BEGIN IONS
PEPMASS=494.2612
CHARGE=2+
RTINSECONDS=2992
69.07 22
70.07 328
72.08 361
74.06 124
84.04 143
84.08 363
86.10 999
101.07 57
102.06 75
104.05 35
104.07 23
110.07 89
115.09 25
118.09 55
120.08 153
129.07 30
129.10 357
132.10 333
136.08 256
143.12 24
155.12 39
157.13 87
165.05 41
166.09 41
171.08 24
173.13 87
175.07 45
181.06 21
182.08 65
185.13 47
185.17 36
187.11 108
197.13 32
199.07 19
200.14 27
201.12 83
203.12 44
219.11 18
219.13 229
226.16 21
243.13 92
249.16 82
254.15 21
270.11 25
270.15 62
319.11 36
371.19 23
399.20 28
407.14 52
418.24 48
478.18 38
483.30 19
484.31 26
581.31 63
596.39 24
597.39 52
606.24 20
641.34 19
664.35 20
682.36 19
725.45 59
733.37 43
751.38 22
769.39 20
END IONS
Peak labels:
y1	132.10
y2	219.13
b2	200.14
b4	418.24
b5	581.31
b6	682.36
b7	769.39
y2-H2O	201.12
b6-H2O	664.35
b7-H2O	751.38
imm(T)	74.06
imm(K-NH3)	84.08
imm(L/I)	86.10
imm(F)	120.08
imm(Y)	136.08
Putative peptide: KAFAYTSSL
Confidence in the match: 99%
Other contenders: nothing close
Mods: none | Bonds covered: 6 of 8 | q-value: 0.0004 | Species: Homo sapiens

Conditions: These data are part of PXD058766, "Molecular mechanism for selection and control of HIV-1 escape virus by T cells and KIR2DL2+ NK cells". Organisms in this study: Homo sapiens and Human immunodeficiency virus 1. The study examines how HLA-C*12:02-restricted CD8+ T cells select an HIV-1 Pol escape mutant (PolV472A) and how KIR2DL2+ NK cells recognise cells infected with it. HLA class I immunopeptidomes were profiled from CD4.221-C*12:02 cells infected with wild-type NL4-3 or the PolV472A mutant virus, each sample split into odd and even HPLC fraction pools. The peptides were not produced by a protease digestion step. Spectra from Q Exactive HF.